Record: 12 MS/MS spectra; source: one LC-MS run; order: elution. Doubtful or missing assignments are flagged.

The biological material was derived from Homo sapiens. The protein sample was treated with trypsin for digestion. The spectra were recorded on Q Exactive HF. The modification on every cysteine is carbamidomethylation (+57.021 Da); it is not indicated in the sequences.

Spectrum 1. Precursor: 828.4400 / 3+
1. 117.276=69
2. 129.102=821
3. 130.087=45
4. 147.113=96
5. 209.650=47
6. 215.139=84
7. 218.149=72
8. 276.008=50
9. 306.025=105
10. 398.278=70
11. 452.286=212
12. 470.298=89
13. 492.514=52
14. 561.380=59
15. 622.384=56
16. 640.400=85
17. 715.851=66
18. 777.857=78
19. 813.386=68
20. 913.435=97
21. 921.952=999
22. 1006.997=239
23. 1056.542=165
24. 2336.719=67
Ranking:
  ELKVGIPVTDENGNRLGESANAAK via the M+1 peak 0.90
From protein: Sideroflexin-1 (SFXN1, Q9H9B4)
Location: 200-223
Taxon: Homo sapiens
Peaks accounted for:
ion	m/z
y1-H2O	129.102
y1-NH3	130.087
y1	147.113
a2	215.139
y2	218.149
internal LKVG	398.278
b4-H2O	452.286
b4	470.298
b6-H2O	622.384
b6	640.400
y14++	715.851
y18-NH3++	913.435
y18++	921.952
y20++	1006.997
y21++	1056.542

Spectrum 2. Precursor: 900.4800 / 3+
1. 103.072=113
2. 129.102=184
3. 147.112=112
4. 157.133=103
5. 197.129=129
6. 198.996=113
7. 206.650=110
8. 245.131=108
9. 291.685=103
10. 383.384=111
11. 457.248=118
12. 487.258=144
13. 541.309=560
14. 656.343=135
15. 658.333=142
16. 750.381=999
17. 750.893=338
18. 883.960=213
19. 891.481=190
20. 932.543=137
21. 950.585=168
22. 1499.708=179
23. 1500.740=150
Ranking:
  VPFLEFKAPGIPSGMETLKDTPAPR via the M+1 peak 0.90
From protein: Sulfotransferase 1A1 (SULT1A1, P50225)
Location: 79-103
Taxon: Homo sapiens
Peaks accounted for:
ion	m/z
b2	197.129
internal PF	245.131
internal PFLE	487.258
y5	541.309
y6	656.343
y12++	658.333
y14++	750.381
y17++	883.960

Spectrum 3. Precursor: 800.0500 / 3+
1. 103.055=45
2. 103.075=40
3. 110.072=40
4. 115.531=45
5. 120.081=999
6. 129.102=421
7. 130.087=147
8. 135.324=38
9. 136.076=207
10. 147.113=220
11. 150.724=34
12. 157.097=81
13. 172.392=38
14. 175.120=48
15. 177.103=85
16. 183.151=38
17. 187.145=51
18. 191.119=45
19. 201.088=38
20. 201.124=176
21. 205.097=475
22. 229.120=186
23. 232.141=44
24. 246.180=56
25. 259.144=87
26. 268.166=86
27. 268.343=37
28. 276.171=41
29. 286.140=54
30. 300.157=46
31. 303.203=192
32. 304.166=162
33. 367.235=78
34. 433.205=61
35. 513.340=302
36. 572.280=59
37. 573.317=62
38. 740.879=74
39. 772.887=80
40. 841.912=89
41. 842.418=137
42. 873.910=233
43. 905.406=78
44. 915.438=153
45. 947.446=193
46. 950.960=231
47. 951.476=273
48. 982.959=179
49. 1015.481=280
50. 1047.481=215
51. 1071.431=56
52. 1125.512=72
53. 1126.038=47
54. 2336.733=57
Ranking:
  FGVEAFSDCLRYEM(+15.99)YPLGVK via the M+1 peak 0.99
From protein: D-beta-hydroxybutyrate dehydrogenase, mitochondrial (BDH1, Q02338)
Location: 213-232
Taxon: Homo sapiens
Peaks accounted for:
ion	m/z
immonium F	120.081
y1-H2O	129.102
y1-NH3	130.087
immonium Y	136.076
y1	147.113
internal GV	157.097
a2	177.103
internal EA	201.088
internal VE-CO	201.124
b2	205.097
internal VE	229.120
y2	246.180
internal PLG	268.166
a3	276.171
internal GVE	286.140
internal VEA	300.157
y3	303.203
b3	304.166
internal PLGV	367.235
b4	433.205
y5	513.340
y12-CH4SO++	740.879
y12++	772.887
y14-CH4SO++	841.912
y14-CH4SO++ M+1	842.418
y14++	873.910
y15++	947.446
y16-CH4SO++	950.960
y16++	982.959
y17-CH4SO++	1015.481
y17++	1047.481

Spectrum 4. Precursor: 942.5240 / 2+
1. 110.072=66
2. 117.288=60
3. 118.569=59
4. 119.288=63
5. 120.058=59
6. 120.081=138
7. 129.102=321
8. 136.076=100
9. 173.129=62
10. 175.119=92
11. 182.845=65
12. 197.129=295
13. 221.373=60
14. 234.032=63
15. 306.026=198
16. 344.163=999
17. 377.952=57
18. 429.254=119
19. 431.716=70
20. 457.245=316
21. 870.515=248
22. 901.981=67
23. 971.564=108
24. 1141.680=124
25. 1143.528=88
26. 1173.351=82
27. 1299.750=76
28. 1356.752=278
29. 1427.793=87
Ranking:
  (+26.02)-LGM(+15.99)IAGGTGITPMLQLIR 0.90
Mass error: -2.0 ppm
Peaks accounted for:
ion	m/z
y1	175.119
b2	197.129
b3	344.163
a4	429.254
b4	457.245
y7	870.515
y8	971.564
y10	1141.680
y12	1299.750
y13	1356.752
y14	1427.793

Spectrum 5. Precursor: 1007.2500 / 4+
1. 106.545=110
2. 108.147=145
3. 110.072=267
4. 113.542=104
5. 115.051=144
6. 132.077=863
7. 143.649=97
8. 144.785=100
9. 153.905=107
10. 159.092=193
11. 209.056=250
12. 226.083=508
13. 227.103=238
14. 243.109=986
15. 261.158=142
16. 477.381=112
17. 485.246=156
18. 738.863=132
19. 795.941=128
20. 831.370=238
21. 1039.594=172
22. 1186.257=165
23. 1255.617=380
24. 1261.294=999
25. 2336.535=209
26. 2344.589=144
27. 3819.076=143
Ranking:
  NQPEVDMSDRGISNMLDVN(+0.98)GLFTLSHITQLVLSHNK via the M+2 peak 0.45
  NQPEVDMSDRGISN(+0.98)MLDVNGLFTLSHITQLVLSHNK via the M+2 peak 0.10
  NQPEVDMSDRGISNMLDVNGLFTLSHITQLVLSHNK via the M+3 peak 0.05
Peaks accounted for, assuming the first:
ion	m/z
immonium H	110.072
b2-NH3	226.083
internal PE	227.103
b2	243.109
y2	261.158
y4	485.246
y14++	795.941
y9	1039.594
y34+++	1261.294

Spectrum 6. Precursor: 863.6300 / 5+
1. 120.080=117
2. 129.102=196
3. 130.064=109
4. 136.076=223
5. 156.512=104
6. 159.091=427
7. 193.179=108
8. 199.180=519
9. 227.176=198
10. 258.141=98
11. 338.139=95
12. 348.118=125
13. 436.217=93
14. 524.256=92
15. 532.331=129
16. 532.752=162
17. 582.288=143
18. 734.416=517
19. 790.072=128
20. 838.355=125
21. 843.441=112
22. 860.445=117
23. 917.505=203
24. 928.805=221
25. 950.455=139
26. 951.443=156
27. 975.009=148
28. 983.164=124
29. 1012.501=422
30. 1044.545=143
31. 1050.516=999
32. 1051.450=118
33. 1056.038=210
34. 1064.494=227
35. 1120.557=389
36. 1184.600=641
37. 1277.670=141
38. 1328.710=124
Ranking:
  LLEAHEEQNVDSYTESVKEYDSISRLDQWLTTMLLR via the M+2 peak 0.90
From protein: Alpha-soluble NSF attachment protein (NAPA, P54920)
Location: 247-282
Taxon: Homo sapiens
Peaks accounted for:
ion	m/z
immonium Y	136.076
immonium W	159.091
a2	199.180
b2	227.176
y4	532.331
b9++	532.752
b10++	582.288
y6	734.416
y19+++	790.072
y23+++	928.805
b8	950.455
y24+++	983.164
y26+++	1050.516
y17++	1056.038
b9	1064.494
y18++	1120.557
y19++	1184.600
y21++	1277.670

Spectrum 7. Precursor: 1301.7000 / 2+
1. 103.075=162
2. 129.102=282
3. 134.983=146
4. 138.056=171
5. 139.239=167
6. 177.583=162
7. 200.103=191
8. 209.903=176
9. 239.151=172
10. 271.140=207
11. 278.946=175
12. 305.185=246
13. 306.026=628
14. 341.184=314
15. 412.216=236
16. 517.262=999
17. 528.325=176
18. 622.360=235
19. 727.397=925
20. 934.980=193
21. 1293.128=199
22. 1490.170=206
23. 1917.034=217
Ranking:
  QAAQKLEQFVSILM(+15.99)ASIPLPDKAS via the M+1 peak 0.55
Peaks accounted for:
ion	m/z
b2	200.103
b3	271.140
y3	305.185
internal PDK	341.184
y5	517.262
b6-H2O	622.360
y7	727.397

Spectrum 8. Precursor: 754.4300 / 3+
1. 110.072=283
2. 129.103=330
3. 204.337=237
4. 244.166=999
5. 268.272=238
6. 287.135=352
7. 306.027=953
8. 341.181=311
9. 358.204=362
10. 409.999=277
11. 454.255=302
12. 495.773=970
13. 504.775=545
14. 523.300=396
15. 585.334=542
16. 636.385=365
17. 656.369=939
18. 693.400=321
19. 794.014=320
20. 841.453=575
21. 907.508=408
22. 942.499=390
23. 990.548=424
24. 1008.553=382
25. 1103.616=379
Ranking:
  (+26.02)-VFHLLGVDTLVVTNAAGGLNPK 0.80
Peaks accounted for:
ion	m/z
immonium H	110.072
y1-H2O	129.103
y2	244.166
internal TNA	287.135
y3-NH3	341.181
y3	358.204
b8++	454.255
b9-H2O++	495.773
b9++	504.775
b4	523.300
y6	585.334
b5	636.385
y7	656.369
b6	693.400
y9	841.453
b8	907.508
y10	942.499
b9-H2O	990.548
b9	1008.553
b10-H2O	1103.616

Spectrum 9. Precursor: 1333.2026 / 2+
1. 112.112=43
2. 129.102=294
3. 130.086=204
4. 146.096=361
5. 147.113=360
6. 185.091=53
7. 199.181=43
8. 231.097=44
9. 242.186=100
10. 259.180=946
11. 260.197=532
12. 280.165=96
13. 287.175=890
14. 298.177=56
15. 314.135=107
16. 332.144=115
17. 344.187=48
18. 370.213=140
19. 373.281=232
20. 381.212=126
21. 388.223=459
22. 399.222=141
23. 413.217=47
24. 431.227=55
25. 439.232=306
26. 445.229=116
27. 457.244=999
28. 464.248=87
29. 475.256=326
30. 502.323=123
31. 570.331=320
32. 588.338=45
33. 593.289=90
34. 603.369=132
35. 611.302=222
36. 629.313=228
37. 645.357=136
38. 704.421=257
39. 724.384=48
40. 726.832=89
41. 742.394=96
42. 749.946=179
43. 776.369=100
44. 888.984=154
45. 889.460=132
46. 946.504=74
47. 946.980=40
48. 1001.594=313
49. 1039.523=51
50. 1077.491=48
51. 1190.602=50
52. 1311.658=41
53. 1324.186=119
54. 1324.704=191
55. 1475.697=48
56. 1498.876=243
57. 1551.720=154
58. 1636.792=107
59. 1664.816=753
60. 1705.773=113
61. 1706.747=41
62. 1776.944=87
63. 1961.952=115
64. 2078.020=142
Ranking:
  (+26.02)-IFTSIGEDYDERVLPSITTEILK 0.90
Mass error: +0.3 ppm
From protein: Prohibitin 1 (PHB1, P35232)
Location: 106-128
Taxon: Homo sapiens
Peaks accounted for:
ion	m/z
a1	112.112
y1-H2O	129.102
y1-NH3	130.086
y1	147.113
internal PS	185.091
internal TE	231.097
y2-H2O	242.186
a2	259.180
y2	260.197
internal LPS-H2O	280.165
b2	287.175
internal LPS	298.177
internal TTE-H2O	314.135
internal TTE	332.144
b3-H2O	370.213
y3	373.281
b3	388.223
internal PSIT	399.222
internal ITTE	445.229
b4-H2O	457.244
b4	475.256
y4	502.323
b5-H2O	570.331
b5	588.338
y5	603.369
internal PSITTE	629.313
b6	645.357
y6	704.421
b12++	726.832
y13++	749.946
b13++	776.369
y15++	888.984
y16++	946.504
y9	1001.594
y18++	1039.523
parent-H2O++	1324.186
parent-NH3++	1324.704
y13	1498.876
b13	1551.720
b14	1664.816
y15	1776.944
b17	1961.952

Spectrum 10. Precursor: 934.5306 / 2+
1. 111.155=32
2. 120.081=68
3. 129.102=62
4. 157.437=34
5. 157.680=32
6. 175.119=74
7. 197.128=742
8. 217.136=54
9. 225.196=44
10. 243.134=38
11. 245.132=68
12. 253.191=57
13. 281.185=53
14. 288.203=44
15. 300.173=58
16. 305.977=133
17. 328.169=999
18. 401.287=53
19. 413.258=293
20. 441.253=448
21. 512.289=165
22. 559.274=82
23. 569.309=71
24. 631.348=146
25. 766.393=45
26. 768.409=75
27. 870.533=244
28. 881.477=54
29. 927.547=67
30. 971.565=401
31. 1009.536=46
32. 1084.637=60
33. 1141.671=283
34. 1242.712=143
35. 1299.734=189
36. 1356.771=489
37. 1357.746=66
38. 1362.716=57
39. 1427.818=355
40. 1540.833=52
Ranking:
  (+26.02)-LGMIAGGTGITPMLQLIR 0.90
Mass error: +2.3 ppm
Peaks accounted for:
ion	m/z
y1	175.119
b2	197.128
internal MI-CO	217.136
internal MI	245.132
y2	288.203
a3	300.173
b3	328.169
y3	401.287
a4	413.258
b4	441.253
b5	512.289
b6	569.309
b9-H2O	766.393
y7	870.533
y8	971.565
y9	1084.637
y10	1141.671
y11	1242.712
y12	1299.734
y13	1356.771
y14	1427.818

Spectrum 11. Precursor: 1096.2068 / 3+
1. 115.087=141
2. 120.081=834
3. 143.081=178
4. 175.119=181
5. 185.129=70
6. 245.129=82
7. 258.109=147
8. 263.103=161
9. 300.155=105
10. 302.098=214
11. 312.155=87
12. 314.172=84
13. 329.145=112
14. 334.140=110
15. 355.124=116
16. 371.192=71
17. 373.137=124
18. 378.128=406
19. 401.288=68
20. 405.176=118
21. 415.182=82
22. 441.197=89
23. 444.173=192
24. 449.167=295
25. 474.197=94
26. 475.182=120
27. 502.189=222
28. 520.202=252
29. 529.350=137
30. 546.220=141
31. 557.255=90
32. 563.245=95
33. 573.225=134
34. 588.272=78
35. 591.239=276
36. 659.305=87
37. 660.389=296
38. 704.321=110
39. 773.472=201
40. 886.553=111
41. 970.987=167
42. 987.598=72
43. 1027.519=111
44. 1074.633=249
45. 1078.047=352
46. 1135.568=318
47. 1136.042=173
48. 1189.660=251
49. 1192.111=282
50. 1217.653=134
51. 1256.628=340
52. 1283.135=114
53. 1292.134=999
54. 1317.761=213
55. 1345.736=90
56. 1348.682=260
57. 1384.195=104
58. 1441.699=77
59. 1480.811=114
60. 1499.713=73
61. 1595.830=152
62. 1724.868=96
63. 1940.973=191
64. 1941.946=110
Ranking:
  AAFDDAIAELDTLSEES(+27.99)YKDSTLIMQLLR 0.85
Mass error: +0.7 ppm
From protein: 14-3-3 protein epsilon (YWHAE, P62258)
Location: 197-225
Taxon: Homo sapiens
Peaks accounted for:
ion	m/z
a2	115.087
immonium F	120.081
b2	143.081
y1	175.119
internal AI	185.129
internal IM	245.129
internal FD	263.103
internal DAI	300.155
internal DDA	302.098
internal IAE	314.172
internal AFD	334.140
internal DAIA	371.192
internal FDD	378.128
y3	401.288
b4	405.176
internal DDAI	415.182
internal AFDD	449.167
b5-H2O	502.189
b5	520.202
y4	529.350
a6	563.245
b6-H2O	573.225
b6	591.239
y5	660.389
b7	704.321
y6	773.472
y7	886.553
y16++	970.987
y8	987.598
y17++	1027.519
y9	1074.633
y18++	1078.047
y19++	1135.568
y10	1189.660
y20++	1192.111
y21++	1256.628
y22-H2O++	1283.135
y22++	1292.134
y11	1317.761
y23++	1348.682
y24++	1384.195
y25++	1441.699
y12	1480.811
y13	1595.830
y14	1724.868
y16	1940.973

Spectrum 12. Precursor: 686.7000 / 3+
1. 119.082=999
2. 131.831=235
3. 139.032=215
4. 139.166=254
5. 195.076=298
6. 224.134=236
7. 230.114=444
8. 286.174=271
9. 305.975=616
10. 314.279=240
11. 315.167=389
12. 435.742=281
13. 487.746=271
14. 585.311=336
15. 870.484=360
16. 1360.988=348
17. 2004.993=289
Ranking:
  TQGSVALSVTQDPACKKPLG via the M+1 peak 0.60
Peaks accounted for:
ion	m/z
b2	230.114
y3	286.174
internal GSVA	315.167
y8++	435.742
y8	870.484